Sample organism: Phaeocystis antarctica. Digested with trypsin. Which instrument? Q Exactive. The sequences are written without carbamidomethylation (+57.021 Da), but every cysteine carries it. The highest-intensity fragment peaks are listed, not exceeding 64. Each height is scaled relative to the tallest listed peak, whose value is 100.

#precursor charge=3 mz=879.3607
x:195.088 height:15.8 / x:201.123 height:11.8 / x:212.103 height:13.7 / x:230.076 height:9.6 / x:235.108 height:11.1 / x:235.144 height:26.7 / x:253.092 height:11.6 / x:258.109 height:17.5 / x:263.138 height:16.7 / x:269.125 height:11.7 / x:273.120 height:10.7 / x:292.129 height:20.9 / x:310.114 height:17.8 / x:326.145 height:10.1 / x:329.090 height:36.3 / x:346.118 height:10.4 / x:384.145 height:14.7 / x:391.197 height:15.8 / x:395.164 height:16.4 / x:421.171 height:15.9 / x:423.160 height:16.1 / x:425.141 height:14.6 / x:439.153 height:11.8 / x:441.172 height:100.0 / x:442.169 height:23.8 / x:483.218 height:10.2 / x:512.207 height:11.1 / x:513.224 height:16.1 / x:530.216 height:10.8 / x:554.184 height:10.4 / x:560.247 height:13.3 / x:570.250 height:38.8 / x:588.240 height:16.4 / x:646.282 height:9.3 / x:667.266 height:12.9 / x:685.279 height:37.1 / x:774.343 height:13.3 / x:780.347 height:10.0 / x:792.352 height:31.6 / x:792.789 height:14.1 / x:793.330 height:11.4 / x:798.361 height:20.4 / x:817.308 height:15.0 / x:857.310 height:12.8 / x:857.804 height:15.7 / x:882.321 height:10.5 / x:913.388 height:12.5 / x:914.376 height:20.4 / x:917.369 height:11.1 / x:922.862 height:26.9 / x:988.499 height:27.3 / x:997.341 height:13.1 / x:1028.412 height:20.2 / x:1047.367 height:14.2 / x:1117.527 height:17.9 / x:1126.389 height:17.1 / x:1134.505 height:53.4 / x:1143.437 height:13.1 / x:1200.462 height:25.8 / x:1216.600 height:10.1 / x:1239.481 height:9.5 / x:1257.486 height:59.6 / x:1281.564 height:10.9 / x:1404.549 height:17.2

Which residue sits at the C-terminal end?
Leucine or isoleucine (L/I).

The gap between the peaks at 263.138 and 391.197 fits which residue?
The residue mass of glutamine (Q) is 128.059, which matches the gap of 128.059.

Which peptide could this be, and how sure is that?
VYQESGGAPGGGGDFGGDDDLDGHDEL [99%]

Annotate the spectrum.
212.103 = int(PGG), 230.076 = int(GGD), 235.144 = a2, 263.138 = b2, 269.125 = int(PGGG), 273.120 = int(SGGA), 310.114 = int(DGH), 326.145 = int(PGGGG), 391.197 = b3, 421.171 = int(YQE), 425.141 = int(DGHD), 439.153 = int(GHDE), 441.172 = int(PGGGGD), 513.224 = y4, 570.250 = y5, 646.282 = b6-H2O, 667.266 = y6-H2O, 685.279 = y6, 774.343 = b8-H2O, 780.347 = y7-H2O, 792.352 = b8, 798.361 = y7, 817.308 = y16 2+, 913.388 = y8, 922.862 = y19 2+, 1028.412 = y9, 1143.437 = y10, 1200.462 = y11, 1239.481 = y12-H2O, 1257.486 = y12, 1404.549 = y13

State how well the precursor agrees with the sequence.
Calculated m/z: 879.3600; error: +0.8 ppm.

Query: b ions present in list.
b2, b3 and b8.

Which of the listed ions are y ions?
y4, y5, y6, y7, y8, y9, y10, y11, y12, y13, y16 and y19.